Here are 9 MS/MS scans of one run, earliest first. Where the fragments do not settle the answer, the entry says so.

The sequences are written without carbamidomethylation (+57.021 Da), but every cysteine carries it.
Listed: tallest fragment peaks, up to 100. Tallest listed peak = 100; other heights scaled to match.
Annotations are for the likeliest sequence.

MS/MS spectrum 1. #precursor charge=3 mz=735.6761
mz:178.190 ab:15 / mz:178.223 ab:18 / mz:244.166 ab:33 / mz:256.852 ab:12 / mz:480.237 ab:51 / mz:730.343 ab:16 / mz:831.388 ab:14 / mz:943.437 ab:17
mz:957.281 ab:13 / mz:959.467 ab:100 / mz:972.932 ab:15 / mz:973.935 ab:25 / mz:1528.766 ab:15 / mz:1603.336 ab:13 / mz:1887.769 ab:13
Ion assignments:
y2 244.166
y8++ 480.237
b8 831.388
y18-NH3++ 943.437
y8 959.467
b19-NH3++ 972.932
Proposed peptide: SSQDVKGEEGSAAPDQHTHPK [0.60]
Measured neutral mass: 2204.006 Da

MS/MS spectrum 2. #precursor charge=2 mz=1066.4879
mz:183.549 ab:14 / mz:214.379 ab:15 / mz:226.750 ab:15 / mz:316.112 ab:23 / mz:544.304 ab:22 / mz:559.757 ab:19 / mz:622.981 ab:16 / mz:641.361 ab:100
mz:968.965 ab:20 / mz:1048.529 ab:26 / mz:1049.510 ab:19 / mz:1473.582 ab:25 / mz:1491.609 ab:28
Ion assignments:
b3 316.112
y5 544.304
y6 641.361
b14-H2O 1473.582
b14 1491.609
Proposed peptide: AEDMYSAQSHQAATPPKDGK [0.60]
Measured neutral mass: 2130.961 Da

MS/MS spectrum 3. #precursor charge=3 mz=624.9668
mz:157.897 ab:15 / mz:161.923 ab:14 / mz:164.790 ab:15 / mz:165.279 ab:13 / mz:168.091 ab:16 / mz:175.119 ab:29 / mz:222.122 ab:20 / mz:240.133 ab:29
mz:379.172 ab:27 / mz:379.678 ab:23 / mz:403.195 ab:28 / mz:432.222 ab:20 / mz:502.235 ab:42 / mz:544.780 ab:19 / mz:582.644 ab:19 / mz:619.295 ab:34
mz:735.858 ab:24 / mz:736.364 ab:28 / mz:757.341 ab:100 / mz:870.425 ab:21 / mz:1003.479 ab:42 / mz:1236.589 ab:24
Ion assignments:
y1 175.119
b2-H2O 222.122
b2 240.133
y6++ 379.172
b3 403.195
y3 432.222
b9++ 502.235
parent-NH3+++ 619.295
y13++ 735.858
y13++ isotope 736.364
y6 757.341
y7 870.425
b9 1003.479
y11 1236.589
Proposed peptide: [Gln->pyro-Glu]-QKYPHHASAIMGHQER [0.90]
Modified residues: cyclisation to pyroglutamate on the N-terminus
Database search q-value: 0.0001
Taxon: Homo sapiens
Measured neutral mass: 1871.879 Da
Residues whose order the peaks leave open: Q1-K2, P4-H5, H6-A9, M11-H13, Q14-E15

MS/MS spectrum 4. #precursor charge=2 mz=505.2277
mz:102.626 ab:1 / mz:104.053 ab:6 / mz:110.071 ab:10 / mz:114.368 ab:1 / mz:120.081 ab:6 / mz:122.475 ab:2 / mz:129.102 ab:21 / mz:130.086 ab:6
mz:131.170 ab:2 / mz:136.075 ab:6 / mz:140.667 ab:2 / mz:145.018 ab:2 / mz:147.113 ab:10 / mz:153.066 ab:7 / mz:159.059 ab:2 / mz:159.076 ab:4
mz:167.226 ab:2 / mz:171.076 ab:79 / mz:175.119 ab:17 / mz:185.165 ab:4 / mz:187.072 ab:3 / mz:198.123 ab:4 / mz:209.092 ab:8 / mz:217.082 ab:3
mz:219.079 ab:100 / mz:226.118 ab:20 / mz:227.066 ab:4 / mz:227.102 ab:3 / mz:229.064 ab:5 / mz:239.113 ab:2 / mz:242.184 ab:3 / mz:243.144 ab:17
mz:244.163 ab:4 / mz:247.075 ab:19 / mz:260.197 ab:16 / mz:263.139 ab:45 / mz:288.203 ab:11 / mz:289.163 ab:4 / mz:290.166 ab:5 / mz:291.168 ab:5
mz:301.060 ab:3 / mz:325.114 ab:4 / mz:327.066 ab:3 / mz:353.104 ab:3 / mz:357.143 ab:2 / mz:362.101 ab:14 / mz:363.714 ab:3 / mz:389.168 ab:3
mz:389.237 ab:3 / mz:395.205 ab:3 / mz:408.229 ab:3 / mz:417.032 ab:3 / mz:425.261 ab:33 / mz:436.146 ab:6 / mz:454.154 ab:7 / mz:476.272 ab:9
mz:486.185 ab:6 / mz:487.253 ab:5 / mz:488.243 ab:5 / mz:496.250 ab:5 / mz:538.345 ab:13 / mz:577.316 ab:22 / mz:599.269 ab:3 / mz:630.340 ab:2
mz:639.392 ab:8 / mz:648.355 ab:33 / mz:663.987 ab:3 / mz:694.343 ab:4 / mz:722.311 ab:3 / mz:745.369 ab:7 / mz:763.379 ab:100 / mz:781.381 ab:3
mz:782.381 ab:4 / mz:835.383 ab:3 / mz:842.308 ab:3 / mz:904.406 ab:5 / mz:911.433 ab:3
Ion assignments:
imm M 104.053
y1-H2O 129.102
y1-NH3 130.086
y1 147.113
internal-DA-CO 159.076
internal-DA 187.072
internal-SE 217.082
a2 219.079
b2-H2O 229.064
y2-H2O 242.184
b2 247.075
y2 260.197
y5++ 289.163
b3 362.101
internal-ATSE 389.168
y3 389.237
y4 476.272
y5 577.316
y6-H2O 630.340
y6 648.355
y7-H2O 745.369
y7 763.379
Proposed peptide: DMDATSELK [0.99]
Modified residues: none
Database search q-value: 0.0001
Taxon: Homo sapiens
Measured neutral mass: 1008.441 Da
Residues whose order the peaks leave open: D1-M2

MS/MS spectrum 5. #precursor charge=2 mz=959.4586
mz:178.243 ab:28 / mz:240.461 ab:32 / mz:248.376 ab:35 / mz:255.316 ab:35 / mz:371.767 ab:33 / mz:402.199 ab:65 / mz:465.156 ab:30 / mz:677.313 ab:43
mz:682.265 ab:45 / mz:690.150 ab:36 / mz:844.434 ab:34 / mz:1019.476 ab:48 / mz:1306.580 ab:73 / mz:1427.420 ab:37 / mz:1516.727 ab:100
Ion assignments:
b4 402.199
y10 1019.476
y13 1306.580
y15 1516.727
Proposed peptide: TKGDPLGTEGGLDASNTER [0.60]
Measured neutral mass: 1916.903 Da

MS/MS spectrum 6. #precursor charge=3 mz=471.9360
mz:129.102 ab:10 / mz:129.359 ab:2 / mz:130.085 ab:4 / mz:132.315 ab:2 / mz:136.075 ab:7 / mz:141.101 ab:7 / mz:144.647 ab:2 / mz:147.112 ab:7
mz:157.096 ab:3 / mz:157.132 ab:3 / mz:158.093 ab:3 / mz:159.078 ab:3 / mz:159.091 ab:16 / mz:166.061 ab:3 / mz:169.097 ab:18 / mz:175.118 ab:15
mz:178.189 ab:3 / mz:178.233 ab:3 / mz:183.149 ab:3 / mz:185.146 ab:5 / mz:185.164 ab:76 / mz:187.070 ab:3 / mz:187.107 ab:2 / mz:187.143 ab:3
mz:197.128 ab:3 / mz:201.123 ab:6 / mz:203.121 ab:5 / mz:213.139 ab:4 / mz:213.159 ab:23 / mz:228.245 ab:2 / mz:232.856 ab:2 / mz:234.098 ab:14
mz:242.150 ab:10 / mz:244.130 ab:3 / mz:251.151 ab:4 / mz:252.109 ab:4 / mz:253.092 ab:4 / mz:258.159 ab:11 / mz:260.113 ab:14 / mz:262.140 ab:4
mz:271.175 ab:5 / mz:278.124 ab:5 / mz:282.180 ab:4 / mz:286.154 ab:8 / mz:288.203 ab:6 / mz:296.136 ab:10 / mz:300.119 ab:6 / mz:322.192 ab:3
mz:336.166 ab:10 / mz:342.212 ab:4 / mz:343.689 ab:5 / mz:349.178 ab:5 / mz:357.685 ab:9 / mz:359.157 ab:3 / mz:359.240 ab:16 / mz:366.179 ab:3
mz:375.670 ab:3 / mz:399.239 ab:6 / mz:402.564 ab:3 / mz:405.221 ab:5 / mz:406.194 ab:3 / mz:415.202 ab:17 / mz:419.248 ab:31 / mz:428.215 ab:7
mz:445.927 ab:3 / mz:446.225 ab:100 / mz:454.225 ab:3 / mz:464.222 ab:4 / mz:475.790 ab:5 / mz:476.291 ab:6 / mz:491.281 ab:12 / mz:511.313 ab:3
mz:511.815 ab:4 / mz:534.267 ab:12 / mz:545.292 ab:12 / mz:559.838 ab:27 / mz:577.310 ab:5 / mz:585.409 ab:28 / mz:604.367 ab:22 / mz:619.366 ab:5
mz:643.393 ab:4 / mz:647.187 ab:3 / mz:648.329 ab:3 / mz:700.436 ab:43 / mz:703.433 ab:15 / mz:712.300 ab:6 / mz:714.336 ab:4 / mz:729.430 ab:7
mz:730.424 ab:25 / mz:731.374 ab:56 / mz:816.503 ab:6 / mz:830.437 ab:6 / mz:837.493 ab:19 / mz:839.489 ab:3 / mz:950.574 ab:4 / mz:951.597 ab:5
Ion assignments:
y1-NH3 158.093
b2 159.078
y1 175.118
y2-NH3 271.175
b3-H2O 278.124
internal-PAI 282.180
y2 288.203
b3 296.136
internal-THP 336.166
y3-NH3 342.212
b7++ 357.685
y3 359.240
internal-IHD 366.179
b8-H2O++ 406.194
b8++ 415.202
y7++ 419.248
b5 464.222
y8++ 475.790
y9++ 511.313
internal-PAIHD 534.267
y10++ 559.838
b6 577.310
y5 585.409
y11-H2O++ 619.366
y6 700.436
y7 837.493
y8 950.574
Proposed peptide: GTHPAIHDILALR [0.99]
Modified residues: none
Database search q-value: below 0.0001
Taxon: Homo sapiens
Measured neutral mass: 1412.786 Da
Residues whose order the peaks leave open: G1-T2

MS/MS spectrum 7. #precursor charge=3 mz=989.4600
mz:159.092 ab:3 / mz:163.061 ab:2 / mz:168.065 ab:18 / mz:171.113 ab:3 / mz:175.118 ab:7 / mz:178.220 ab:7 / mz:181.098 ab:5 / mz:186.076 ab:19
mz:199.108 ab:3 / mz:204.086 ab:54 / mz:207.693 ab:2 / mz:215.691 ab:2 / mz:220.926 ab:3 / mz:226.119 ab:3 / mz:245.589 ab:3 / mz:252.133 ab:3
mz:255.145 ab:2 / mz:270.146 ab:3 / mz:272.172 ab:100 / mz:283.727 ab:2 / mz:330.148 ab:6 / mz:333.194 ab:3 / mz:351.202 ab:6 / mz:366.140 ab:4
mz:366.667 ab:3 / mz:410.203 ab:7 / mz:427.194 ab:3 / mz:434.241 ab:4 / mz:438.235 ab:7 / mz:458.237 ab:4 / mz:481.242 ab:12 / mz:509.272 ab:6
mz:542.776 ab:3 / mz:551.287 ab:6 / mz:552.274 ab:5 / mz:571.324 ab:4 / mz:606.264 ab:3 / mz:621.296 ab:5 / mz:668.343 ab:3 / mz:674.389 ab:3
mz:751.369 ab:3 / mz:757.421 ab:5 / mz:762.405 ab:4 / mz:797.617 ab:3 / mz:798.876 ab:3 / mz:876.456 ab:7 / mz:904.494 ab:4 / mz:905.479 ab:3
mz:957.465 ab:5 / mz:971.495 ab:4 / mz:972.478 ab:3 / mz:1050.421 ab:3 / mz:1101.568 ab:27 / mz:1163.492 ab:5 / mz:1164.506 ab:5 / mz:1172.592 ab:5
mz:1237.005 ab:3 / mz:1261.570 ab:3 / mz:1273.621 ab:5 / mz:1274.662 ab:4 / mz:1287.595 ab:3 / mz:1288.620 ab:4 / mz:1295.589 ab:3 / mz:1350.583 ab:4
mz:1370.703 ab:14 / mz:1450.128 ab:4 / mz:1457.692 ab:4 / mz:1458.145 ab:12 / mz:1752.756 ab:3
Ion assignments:
imm W 159.092
b3 330.148
y2 333.194
y3 434.241
y9-NH3++ 542.776
y9++ 551.287
b5 606.264
y6 762.405
y7 876.456
y9 1101.568
b10-NH3 1163.492
y10 1172.592
y12 1370.703
Proposed peptide: MPTFESEETKDTEAPTAPQNSQLTWK [0.90]
Modified residues: none
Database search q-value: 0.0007
Taxon: Homo sapiens
Measured neutral mass: 2965.358 Da
Residues whose order the peaks leave open: M1-T3, F4-E5, S6-A14, P15-T16, P18-Q19, S21-L23, W25-K26

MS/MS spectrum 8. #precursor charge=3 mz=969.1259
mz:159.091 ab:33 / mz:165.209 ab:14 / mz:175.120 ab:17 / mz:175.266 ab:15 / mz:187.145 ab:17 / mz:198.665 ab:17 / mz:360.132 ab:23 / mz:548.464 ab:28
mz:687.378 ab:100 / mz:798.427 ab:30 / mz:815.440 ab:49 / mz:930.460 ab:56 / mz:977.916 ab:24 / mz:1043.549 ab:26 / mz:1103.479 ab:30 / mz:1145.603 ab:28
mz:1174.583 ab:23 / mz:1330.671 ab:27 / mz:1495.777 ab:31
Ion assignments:
imm W 159.091
y1 175.120
y6 687.378
y7 815.440
y8 930.460
y9 1043.549
b10 1103.479
y11 1330.671
Proposed peptide: KLADNTDDETLTEEWTLDQPVSQTR [0.90]
Modified residues: none
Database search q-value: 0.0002
Taxon: Homo sapiens
Measured neutral mass: 2904.356 Da
Residues whose order the peaks leave open: K1-T10, L11-E14, W15-T16, P20-T24

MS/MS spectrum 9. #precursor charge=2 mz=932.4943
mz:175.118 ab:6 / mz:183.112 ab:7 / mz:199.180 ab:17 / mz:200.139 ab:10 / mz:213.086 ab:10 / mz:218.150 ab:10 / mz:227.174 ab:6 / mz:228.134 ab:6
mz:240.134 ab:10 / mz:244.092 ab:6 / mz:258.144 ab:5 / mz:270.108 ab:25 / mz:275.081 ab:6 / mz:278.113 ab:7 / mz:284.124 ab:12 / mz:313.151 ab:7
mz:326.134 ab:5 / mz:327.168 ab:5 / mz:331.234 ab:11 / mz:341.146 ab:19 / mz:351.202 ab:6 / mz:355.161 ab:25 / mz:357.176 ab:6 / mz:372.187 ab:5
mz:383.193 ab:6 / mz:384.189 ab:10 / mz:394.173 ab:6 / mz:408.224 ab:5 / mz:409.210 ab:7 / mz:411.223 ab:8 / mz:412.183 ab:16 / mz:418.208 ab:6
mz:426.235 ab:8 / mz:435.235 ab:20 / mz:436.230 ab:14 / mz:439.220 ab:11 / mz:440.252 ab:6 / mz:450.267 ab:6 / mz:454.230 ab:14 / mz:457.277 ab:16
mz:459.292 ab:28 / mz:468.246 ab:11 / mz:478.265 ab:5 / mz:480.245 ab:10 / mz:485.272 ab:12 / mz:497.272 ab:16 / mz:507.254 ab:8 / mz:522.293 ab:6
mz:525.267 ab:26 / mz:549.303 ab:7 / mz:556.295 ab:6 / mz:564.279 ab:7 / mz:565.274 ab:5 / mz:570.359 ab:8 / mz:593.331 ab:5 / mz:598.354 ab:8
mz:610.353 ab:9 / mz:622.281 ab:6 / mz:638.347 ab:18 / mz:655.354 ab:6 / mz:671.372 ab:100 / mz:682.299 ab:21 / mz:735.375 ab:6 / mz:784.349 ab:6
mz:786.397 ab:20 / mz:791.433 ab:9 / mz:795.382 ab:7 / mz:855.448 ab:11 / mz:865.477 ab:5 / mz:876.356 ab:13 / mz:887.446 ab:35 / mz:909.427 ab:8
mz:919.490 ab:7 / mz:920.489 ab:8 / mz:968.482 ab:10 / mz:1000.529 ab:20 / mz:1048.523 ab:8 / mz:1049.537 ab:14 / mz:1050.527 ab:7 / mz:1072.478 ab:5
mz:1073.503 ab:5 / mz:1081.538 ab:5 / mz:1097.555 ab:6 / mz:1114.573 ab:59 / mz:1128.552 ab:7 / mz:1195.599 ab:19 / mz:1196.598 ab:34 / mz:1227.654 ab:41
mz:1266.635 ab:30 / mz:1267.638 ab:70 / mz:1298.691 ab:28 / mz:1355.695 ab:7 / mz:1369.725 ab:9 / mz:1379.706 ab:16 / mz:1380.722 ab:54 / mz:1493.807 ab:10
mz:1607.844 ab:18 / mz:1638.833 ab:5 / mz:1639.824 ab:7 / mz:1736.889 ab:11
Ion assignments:
y1 175.118
b2-H2O 240.134
b2 258.144
b3-NH3 355.161
b3 372.187
y3-NH3 418.208
y3 435.235
a4 457.277
b4-NH3 468.246
b4 485.272
y4 564.279
a5 570.359
b5 598.354
y7 919.490
y7 isotope 920.489
y8 1048.523
y9 1195.599
y10 1266.635
y11 1379.706
Proposed peptide: KENIIAFEEIIEPYR [0.90]
Modified residues: none
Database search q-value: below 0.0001
Taxon: Homo sapiens
Measured neutral mass: 1862.974 Da
Residues whose order the peaks leave open: K1-E2, E9-I11, P13-Y14

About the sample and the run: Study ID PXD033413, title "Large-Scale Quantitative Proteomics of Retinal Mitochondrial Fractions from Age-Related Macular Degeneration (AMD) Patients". The sample derives from Homo sapiens. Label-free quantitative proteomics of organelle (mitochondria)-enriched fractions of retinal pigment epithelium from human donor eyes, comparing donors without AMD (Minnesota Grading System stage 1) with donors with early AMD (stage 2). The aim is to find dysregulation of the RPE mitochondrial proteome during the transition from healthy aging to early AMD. The sample: material: retinal pigment epithelium, organelle-enriched fraction; clinical group: no AMD (Minnesota Grading System stage 1). Cleaved with trypsin. The mass spectrometer was Orbitrap Fusion Lumos.